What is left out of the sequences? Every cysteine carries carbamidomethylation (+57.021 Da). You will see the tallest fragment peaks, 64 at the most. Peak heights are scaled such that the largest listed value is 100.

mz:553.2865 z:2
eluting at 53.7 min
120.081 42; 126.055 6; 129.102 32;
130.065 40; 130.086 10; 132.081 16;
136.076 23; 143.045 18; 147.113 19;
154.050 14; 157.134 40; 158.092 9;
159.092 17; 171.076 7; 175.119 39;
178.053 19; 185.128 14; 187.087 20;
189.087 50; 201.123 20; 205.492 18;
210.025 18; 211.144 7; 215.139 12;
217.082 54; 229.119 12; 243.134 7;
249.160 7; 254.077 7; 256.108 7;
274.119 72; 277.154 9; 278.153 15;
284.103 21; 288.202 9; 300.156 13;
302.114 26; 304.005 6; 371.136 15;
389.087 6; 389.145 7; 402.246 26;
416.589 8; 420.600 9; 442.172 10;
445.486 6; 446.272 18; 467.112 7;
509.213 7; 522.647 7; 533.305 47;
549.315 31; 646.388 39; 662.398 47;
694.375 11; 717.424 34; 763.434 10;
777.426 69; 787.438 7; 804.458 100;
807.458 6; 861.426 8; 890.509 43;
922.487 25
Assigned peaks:
- y1, 175.119
- y4, 446.272
- y5, 533.305
- y6, 646.388
- y7, 717.424
- y8, 804.458
- b2, 302.114
- b3, 389.145
- y1-NH3, 158.092
- y8-NH3, 787.438
- b2-H2O, 284.103
- b3-H2O, 371.136
- b4-H2O, 442.172
- a2, 274.119
- immonium W, 159.092
Top hit: DWSALSSLAR, 0.99
Modified residues: none; Formula: C48H76N14O16; Intensity explained: 33%; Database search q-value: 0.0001; Protein: Ladinin-1 (LAD1, O00515); Residues: 7-16; Observed mass: 1104.558 Da; Order taken from the database: D1-W2, S7-A9
Likely also present: AIDLFTDAIK (2+, m/z 553.81): y1 147.113, b2 185.128, b3 300.156, y6 694.375, y7 807.458, y8 922.487

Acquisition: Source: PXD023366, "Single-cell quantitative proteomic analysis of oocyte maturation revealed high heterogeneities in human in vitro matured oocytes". Origin (species): Homo sapiens. Sample conditions: material: oocyte (single cell); time: metaphase II; treatment: in vitro maturation. The sample was digested using trypsin. The instrument in this experiment was Q Exactive HF; ions were fragmented by HCD.